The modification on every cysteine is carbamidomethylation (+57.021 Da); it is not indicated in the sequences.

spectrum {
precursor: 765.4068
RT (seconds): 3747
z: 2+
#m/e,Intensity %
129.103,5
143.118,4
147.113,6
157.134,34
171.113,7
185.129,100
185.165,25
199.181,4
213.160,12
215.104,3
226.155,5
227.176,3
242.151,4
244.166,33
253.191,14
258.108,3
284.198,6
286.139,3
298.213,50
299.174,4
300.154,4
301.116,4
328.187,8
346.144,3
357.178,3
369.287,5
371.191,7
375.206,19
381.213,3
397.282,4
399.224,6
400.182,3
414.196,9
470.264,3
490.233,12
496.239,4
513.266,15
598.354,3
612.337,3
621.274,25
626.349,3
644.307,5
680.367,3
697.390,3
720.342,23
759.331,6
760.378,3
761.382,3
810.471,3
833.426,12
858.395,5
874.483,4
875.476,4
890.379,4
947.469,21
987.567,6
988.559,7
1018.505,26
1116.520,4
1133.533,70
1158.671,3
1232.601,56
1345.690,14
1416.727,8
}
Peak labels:
147.113	y1 +K
244.166	y2 +P
375.206	y3 +M
490.233	y4 +D
621.274	y5 +M
720.342	y6 +V
833.426	y7 +L
947.469	y8 +N
1018.505	y9 +A
1133.533	y10 +D
1232.601	y11 +V
1345.690	y12 +I
1416.727	y13 +A
185.129	b2 +IA
298.213	b3 +I
397.282	b4 +V
697.390	b7 +DAN
810.471	b8 +L
129.103	y1-18
226.155	y2-18
680.367	b7-17
157.134	a2
369.287	a4
185.165	int(IV-28)
213.160	int(IV)
215.104	int(VD)
284.198	int(AIV)
286.139	int(VDA)
299.174	int(ANL)
301.116	int(DAN)
328.187	int(IVD)
346.144	int(VMD)
399.224	int(AIVD)
400.182	int(VDAN)
414.196	int(DANL)
Assignment: IAIVDANLVMDMPK
Est. probability: 99%
Mods: none
Theoretical neutral mass: 1528.7993 Da
Matched intensity: 82%
Backbone bonds with an ion: 13 of 13
Protein's organism: Photorhabdus laumondii
Observed mass: 1528.799 Da
Termini: one end was not made by the enzyme
Residues the ladder does not order: none

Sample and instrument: Species sampled: Photorhabdus laumondii. Cleaved with trypsin. Data acquired on Q Exactive.